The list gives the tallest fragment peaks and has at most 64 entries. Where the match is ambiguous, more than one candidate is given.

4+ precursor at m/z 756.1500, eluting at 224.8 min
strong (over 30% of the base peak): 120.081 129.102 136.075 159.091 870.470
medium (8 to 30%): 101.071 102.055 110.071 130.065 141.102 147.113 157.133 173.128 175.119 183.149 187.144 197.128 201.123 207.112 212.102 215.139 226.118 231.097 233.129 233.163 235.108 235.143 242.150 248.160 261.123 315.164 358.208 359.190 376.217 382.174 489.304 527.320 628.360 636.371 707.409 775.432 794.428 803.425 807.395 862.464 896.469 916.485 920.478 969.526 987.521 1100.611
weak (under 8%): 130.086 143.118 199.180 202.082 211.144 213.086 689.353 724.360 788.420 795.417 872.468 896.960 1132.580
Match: KGVLETFSGTETNKIWPYVYAFLQTK with an M+1 precursor
Conf.: good, 90%
PTMs: none
Chemical formula: C143H214N32O40
Calculated monoisotopic mass: 3019.5695 Da
Matched intensity: 67%
Bonds covered: 14 of 25
What each peak is: y1 147.113; y2 248.160; y3 376.217; y4 489.304; y5 636.371; y6 707.409; y7 870.470; y8 969.526; b5 527.320; b6 628.360; b7 775.432; b8 862.464; b15++ 803.425; b16++ 896.469; y1-H2O 129.102; y1-NH3 130.086; y3-H2O 358.208; y3-NH3 359.190; b15-H2O++ 794.428; int(FS-CO) 207.112; int(ET-H2O) 213.086; int(ET) 231.097; int(PY-CO) 233.129; int(FS) 235.108; int(LQ) 242.150; int(PY) 261.123; int(YAF) 382.174; immonium Q 101.071; immonium E 102.055; immonium F 120.081; immonium Y 136.075; immonium W 159.091

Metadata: organism=Homo sapiens. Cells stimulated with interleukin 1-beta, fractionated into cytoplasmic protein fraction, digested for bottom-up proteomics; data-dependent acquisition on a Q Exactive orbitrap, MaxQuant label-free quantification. Sample details: material: primary fibroblasts; treatment: interleukin 1-beta; extract: cytoplasmic fraction; method: Q Exactive, data-dependent, label-free. The digestion used trypsin. Frag. method: HCD.